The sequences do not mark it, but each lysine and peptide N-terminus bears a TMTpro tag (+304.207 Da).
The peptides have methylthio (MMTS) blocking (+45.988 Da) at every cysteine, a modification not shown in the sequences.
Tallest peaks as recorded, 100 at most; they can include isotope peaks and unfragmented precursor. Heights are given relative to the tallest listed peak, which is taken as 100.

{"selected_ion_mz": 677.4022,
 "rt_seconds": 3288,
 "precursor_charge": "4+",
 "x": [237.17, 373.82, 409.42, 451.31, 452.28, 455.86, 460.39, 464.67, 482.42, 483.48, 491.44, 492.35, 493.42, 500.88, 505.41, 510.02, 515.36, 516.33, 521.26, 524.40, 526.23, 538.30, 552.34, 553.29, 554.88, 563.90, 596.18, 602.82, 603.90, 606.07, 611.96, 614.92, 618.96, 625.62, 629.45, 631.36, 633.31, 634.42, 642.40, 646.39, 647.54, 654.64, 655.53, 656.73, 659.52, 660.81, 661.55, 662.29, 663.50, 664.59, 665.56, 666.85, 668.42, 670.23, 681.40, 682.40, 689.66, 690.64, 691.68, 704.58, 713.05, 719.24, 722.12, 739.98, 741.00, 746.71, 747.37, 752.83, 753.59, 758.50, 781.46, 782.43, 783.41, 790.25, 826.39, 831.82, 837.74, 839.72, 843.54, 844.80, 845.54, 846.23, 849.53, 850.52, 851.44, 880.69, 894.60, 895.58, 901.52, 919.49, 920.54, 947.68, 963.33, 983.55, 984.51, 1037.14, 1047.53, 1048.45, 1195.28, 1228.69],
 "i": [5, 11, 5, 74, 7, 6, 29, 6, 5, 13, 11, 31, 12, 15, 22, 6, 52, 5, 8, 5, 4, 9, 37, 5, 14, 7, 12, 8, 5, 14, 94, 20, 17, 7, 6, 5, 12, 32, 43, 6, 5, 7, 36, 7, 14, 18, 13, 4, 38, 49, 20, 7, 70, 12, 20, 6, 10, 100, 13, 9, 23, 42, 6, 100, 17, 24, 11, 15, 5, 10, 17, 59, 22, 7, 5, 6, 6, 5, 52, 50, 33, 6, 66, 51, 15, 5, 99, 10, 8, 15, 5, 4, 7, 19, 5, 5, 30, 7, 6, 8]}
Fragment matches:
- b8^2+, 739.98
- b7^2+, 690.64
- b11^2+, 894.60
- y1, 451.31
- y4, 782.43
- b10^2+, 844.80
- y9^2+, 664.59
- b12^3+, 642.40
- b14^3+, 719.24
- y2, 552.34
- b3, 634.42
- y5^2+, 460.39
- y4 M+1, 783.41
- y3, 681.40
- y8^2+, 614.92
- y5, 919.49
- y12^3+, 659.52
- y8, 1228.69
- y5-18, 901.52
- b2, 521.26
- y1 M+1, 452.28
- b12^2+, 963.33
- y3 M+1, 682.40
- y10^2+, 722.12
- y2 M+1, 553.29
- y5 M+1, 920.54
- y13^2+, 1037.14
Likeliest peptide: SEIPTKDVPIVHTETK
Estimated confidence: 99%
Modified residues: only the fixed ones; Elemental formula: C103[13C]21H207N23[15N]6O36; Calculated mass: 2705.5785 Da; Precursor error: +0.4 ppm; Share of listed intensity explained: 43%; Bond coverage: 12 of 15; Taxon: Homo sapiens; Observed mass: 2705.580 Da

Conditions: Taxon: Homo sapiens. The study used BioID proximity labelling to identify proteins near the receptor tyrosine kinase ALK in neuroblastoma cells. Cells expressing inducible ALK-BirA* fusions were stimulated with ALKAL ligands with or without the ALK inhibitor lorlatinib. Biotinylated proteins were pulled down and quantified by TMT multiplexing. Recorded for this sample: strain: neuroblastoma cell line expressing inducible ALK-BirA*; material: cells; extract: streptavidin pull-down of biotinylated proteins. Protease for the digest: trypsin. Instrument: Orbitrap Fusion Lumos; fragmentation: CID. Expect fragment mass errors of up to 0.5 m/z.